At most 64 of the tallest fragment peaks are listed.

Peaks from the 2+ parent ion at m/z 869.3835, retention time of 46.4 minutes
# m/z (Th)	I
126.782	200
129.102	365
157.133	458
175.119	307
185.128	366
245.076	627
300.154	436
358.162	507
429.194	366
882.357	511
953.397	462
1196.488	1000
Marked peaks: 157.133 (a2) | 175.119 (y1) | 185.128 (b2) | 245.076 (internal-DE) | 300.154 (b3) | 358.162 (internal-LDE) | 429.194 (b4) | 882.357 (y7) | 953.397 (y8) | 1196.488 (y10)
Best candidate: ALDELDQADDYGEQR, 99%
Molecular formula: C71H108N20O31; Calculated monoisotopic mass: 1736.7489 Da; Matched intensity: 90%; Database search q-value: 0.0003; Protein match: Uncharacterized protein (PANT1444_LOCUS19391, A0A7S0I1L3); Location: 24-38; Organism: Phaeocystis antarctica; Observed mass: 1736.752 Da

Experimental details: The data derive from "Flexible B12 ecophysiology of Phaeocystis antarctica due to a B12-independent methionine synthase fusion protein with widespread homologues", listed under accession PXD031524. Organism(s): Phaeocystis antarctica. Peptides were produced with trypsin as the protease. Run on Q Exactive.